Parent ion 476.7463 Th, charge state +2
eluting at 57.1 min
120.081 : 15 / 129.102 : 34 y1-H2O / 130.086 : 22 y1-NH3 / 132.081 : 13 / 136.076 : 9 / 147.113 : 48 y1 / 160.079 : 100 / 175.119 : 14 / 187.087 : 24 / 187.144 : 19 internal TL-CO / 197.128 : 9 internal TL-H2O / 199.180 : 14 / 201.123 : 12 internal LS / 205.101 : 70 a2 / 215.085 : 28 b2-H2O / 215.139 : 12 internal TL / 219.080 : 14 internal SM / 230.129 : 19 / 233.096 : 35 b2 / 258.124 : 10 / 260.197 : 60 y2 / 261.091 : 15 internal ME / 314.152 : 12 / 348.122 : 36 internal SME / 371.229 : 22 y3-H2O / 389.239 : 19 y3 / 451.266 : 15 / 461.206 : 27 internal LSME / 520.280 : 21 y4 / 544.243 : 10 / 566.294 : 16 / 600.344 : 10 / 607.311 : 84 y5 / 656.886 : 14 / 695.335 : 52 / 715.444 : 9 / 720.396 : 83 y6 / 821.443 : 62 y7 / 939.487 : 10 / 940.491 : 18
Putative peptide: MTLSMELK
Confidence in the match: very strong
Lower-ranked matches: none
Elemental formula: C40H73N9O13S2
Calculated monoisotopic mass: 951.4769 Da
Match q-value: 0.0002
Cleavage: one end was not made by the enzyme

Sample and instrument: Proteolysis was carried out with trypsin. Mass spectrometer: Orbitrap Exploris 480. Fragmentation method: HCD.